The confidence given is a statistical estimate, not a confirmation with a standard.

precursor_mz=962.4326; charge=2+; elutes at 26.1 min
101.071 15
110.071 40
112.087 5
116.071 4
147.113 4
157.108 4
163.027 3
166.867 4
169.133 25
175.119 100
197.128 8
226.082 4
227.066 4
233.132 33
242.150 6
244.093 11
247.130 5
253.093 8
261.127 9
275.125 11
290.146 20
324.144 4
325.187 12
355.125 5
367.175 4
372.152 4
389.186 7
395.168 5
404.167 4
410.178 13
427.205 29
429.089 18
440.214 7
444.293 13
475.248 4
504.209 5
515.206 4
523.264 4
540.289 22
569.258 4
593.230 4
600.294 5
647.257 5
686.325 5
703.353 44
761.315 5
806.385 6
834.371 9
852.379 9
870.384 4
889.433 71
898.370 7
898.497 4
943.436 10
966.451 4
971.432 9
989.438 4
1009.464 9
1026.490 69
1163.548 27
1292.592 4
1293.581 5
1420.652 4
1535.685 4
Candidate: M[+15.9949]LQDQEHHWYLHDR
Chance of being right: 99%
Runners-up: -
Monoisotopic mass: 1922.8482 Da; Error: +1.3 ppm; Matched intensity: 81%; Source protein: Kallistatin (SERPINA4, P29622); Organism: Homo sapiens; Observed mass: 1922.851 Da; Stretches of unproven order: M1-L2
Fragment assignments:
101.07,immonium Q
110.07,immonium H
112.09,immonium R-NH3
157.11,y1-H2O
175.12,y1
197.13,b2-CH4SO
233.13,a2
242.15,int. LQ
244.09,int. QD
247.13,int. HH-CO
253.09,int. HD
261.13,b2
275.13,int. HH
290.15,y2
324.14,int. HW
325.19,b3-CH4SO
372.15,int. QDQ
389.19,b3
395.17,int. QEH
404.17,int. EHH
410.18,y3-NH3
427.21,y3
440.21,b4-CH4SO
504.21,b4
523.26,y4-NH3
540.29,y4
600.29,int. HWYL
686.33,y5-NH3
703.35,y5
761.32,b6
834.37,b7-CH4SO
889.43,y6
898.37,b7
971.43,b8-CH4SO
1009.46,y7-NH3
1026.49,y7
1163.55,y8
1292.59,y9
1420.65,y10
1535.69,y11

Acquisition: organism=Homo sapiens. Sample details: clinical group: histologically normal; time: adult; material: monocytes; extract: SDS-PAGE gel protein fractionation; method: gel fractionation, LTQ Orbitrap Velos; fraction: 22. The method of fragmentation was HCD.